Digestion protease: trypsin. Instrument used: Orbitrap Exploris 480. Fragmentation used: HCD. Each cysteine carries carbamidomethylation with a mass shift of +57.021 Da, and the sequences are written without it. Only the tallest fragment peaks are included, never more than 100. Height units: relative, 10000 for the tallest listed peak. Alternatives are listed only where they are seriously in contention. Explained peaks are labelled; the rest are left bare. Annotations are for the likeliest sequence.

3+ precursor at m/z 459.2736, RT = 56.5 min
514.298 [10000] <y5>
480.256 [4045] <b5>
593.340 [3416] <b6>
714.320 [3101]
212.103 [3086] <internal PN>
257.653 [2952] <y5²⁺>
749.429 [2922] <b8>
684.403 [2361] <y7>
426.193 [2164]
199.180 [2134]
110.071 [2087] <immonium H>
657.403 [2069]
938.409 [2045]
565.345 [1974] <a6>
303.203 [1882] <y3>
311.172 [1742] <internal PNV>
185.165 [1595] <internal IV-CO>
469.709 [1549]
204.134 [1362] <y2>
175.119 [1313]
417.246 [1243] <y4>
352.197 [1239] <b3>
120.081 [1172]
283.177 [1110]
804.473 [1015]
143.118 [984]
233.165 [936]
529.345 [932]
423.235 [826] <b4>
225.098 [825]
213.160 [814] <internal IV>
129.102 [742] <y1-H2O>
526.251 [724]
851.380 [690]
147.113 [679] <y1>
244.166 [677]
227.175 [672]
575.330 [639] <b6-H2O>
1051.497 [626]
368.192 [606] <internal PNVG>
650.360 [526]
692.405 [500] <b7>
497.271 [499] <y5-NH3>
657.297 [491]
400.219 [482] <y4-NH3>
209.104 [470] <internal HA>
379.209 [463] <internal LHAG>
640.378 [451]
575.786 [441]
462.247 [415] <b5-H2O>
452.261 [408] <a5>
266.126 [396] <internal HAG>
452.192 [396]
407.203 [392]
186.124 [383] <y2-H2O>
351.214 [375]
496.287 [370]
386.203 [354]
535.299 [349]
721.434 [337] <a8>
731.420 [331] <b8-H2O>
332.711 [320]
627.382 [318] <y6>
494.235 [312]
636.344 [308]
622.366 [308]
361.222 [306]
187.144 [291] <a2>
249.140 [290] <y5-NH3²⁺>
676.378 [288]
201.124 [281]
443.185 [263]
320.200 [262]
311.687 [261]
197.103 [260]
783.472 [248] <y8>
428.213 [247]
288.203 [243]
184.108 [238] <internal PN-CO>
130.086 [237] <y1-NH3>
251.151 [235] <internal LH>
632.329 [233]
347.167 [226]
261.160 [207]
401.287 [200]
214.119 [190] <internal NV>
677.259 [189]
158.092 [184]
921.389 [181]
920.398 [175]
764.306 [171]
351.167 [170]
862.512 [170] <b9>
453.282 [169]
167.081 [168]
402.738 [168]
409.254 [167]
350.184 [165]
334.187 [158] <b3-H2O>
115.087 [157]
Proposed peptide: TLHAGIVGLPNVGK (prob. 0.99)
Cleavages seen: 11 of 13 | Precursor neutral mass: 1374.799 Da
Likely also present: IFQQLIR/2 at m/z 459.28, with y1 175.119, b2 261.160, y2 288.203, y3 401.287, y4 529.345, y5 657.403, y6 804.473